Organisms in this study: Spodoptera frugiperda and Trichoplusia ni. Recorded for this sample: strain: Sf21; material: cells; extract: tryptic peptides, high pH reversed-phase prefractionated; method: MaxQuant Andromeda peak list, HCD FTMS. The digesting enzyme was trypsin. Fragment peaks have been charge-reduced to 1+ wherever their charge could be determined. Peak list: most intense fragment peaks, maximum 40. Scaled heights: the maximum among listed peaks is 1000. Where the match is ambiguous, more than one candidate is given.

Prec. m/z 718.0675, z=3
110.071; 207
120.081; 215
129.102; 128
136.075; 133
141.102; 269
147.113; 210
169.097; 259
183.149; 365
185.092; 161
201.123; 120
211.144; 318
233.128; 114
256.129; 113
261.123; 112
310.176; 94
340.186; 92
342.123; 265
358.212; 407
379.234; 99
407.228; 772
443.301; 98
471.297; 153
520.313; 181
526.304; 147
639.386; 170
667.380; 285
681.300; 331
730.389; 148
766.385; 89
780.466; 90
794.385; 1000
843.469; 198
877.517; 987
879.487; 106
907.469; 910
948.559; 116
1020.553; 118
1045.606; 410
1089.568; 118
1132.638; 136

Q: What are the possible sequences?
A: M[Oxidation]GHPLELLLSPAPIFLPYK
Confidence: high, 99%

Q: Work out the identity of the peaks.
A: 794.385 = b7; 877.517 = y7; 907.469 = b8; 407.228 = y3; 1045.606 = y9; 358.212 = int PIF; 183.149 = int PL-CO; 681.300 = b6; 211.144 = int PL; 667.380 = y5; 141.102 = int PA-CO; 342.123 = b3; 169.097 = int PA; 120.081 = imm F; 147.113 = y1; 110.071 = imm H; 843.469 = b8-CH4SO; 520.313 = y4; 639.386 = int PAPIFL; 185.092 = int SP; 471.297 = int PIFL; 730.389 = b7-CH4SO; 526.304 = int PAPIF; 1132.638 = y10; 136.075 = imm Y; 129.102 = y1-H2O; 201.123 = int LS; 1089.568 = b10-H2O; 1020.553 = b9; 948.559 = y8; 233.128 = int PY-CO; 256.129 = int SPA; 261.123 = int PY; 379.234 = int PAPI; 310.176 = y2; 340.186 = int PLE; 780.466 = y6

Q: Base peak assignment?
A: You are looking at b7 at m/z 794.385, which corresponds to the first 7 residues (MGHPLEL), charge 1+.

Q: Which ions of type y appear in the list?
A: y1, y2, y3, y4, y5, y6, y7, y8, y9 and y10.

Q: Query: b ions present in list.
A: b3, b6, b7, b8 and b9.

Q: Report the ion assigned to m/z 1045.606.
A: The peak at m/z 1045.606 is assigned to y9, which represents the last 9 residues (PAPIFLPYK), charge 1+.